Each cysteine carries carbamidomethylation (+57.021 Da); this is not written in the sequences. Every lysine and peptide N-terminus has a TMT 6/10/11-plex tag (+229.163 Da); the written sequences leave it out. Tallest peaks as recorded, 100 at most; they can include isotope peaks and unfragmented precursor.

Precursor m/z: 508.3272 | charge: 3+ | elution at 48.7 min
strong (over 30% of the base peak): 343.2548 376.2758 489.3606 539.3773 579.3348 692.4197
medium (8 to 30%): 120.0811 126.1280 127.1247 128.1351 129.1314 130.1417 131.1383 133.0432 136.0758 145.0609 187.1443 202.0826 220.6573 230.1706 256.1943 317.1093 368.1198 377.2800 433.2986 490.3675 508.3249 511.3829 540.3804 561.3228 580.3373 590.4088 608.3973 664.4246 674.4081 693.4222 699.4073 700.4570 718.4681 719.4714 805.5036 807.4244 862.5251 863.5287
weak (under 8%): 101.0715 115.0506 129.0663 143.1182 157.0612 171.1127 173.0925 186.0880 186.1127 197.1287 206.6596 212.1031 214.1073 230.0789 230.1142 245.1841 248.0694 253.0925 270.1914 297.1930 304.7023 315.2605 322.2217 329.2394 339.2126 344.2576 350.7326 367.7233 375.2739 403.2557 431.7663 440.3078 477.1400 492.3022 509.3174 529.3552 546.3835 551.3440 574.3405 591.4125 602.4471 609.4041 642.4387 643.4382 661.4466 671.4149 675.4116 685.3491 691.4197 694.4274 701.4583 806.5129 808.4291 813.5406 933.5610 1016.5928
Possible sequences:
1) VYSILGATLK (0.99)
Monoisotopic mass: 1521.9536 Da | Mass error: +4.0 ppm | Explained intensity: 64% | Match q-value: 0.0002 | Protein: WD repeat-containing protein 1 (Wdr1, Q5RKI0) | Observed mass: 1521.960 Da
Fragment matches:
| m/z | ion |
|---|---|
| 101.0715 | int GA-CO |
| 126.1280 | reporter ion |
| 127.1247 | reporter ion |
| 128.1351 | reporter ion |
| 129.0663 | int GA |
| 129.1314 | reporter ion |
| 130.1417 | reporter ion |
| 131.1383 | reporter ion |
| 136.0758 | Y immonium |
| 143.1182 | int LG-CO |
| 171.1127 | int LG |
| 173.0925 | int AT |
| 212.1031 | int GAT-H2O |
| 230.1142 | int GAT |
| 230.1706 | tag ion |
| 245.1841 | y2(2+) |
| 322.2217 | y4-H2O(2+) |
| 329.2394 | b1 |
| 350.7326 | y5-H2O(2+) |
| 376.2758 | y1 |
| 377.2800 | y1 M+1 |
| 489.3606 | y2 |
| 490.3675 | y2 M+1 |
| 492.3022 | b2 |
| 508.3249 | p(3+) |
| 551.3440 | a3 |
| 561.3228 | b3-H2O |
| 579.3348 | b3 |
| 580.3373 | b3 M+1 |
| 590.4088 | y3 |
| 591.4125 | y3 M+1 |
| 643.4382 | y4-H2O |
| 661.4466 | y4 |
| 664.4246 | a4 |
| 674.4081 | b4-H2O |
| 675.4116 | b4-H2O M+1 |
| 692.4197 | b4 |
| 693.4222 | b4 M+1 |
| 694.4274 | b4 M+2 |
| 700.4570 | y5-H2O |
| 701.4583 | y5-H2O M+1 |
| 718.4681 | y5 |
| 719.4714 | y5 M+1 |
| 805.5036 | b5 |
| 806.5129 | b5 M+1 |
| 813.5406 | y6-H2O |
| 862.5251 | b6 |
| 863.5287 | b6 M+1 |
| 933.5610 | b7 |
| 1016.5928 | b8-H2O |

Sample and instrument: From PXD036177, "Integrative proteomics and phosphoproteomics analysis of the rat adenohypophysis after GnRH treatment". Biological source: Rattus norvegicus. Recorded for this sample: material: adenohypophysis; multiplexed conditions: negative control and GnRH (gonadorelin) treated. Proteins were digested with trypsin. The instrument was Q Exactive HF, and the fragmentation method was HCD.